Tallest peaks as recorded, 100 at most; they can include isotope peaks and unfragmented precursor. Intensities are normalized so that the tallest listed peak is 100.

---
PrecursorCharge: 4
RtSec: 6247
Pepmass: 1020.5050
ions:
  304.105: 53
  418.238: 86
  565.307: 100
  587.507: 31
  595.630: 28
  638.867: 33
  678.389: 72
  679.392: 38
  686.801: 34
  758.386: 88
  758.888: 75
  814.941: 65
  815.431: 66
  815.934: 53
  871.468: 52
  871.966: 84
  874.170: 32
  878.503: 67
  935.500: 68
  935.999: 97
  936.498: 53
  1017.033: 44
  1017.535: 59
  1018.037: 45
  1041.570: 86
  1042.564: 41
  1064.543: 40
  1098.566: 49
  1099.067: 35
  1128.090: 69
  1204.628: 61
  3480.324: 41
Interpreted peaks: 418.24 is y4; 565.31 is y5; 678.39 is y6; 878.50 is y8; 1041.57 is y9; 1204.63 is y10; 1064.54 is b9; 758.39 is b14^2+; 871.47 is b16^2+; 935.50 is b17^2+; 1017.03 is b18^2+; 1098.57 is b19^2+; 679.39 is y6 isotope; 758.89 is b14^2+ isotope; 871.97 is b16^2+ isotope; 936.00 is b17^2+ isotope; 936.50 is b17^2+ 2nd isotope; 1017.54 is b18^2+ isotope; 1018.04 is b18^2+ 2nd isotope; 1099.07 is b19^2+ isotope
Best hit: AK(+42.05)NPWPNVDAHSGVLLQYYGM(+15.99)TEMNYYTVLFGVSR
Confidence in the match: 20%
Runners-up: AK(+42.05)NPWPNVDAHSGVLLQYYGMTEM(+15.99)NYYTVLFGVSR 15%; something unlisted 65%
The doubt is over which residue is modified.
Precursor neutral mass: 4077.991 Da

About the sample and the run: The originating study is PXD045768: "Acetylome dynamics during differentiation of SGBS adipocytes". Sample: Homo sapiens. The sample: strain: SGBS; material: differentiating adipocytes (cells); treatment: adipogenic differentiation; extract: acetyl-lysine immunoaffinity enriched peptides. Proteins were proteolysed with trypsin. Instrument | Q Exactive HF.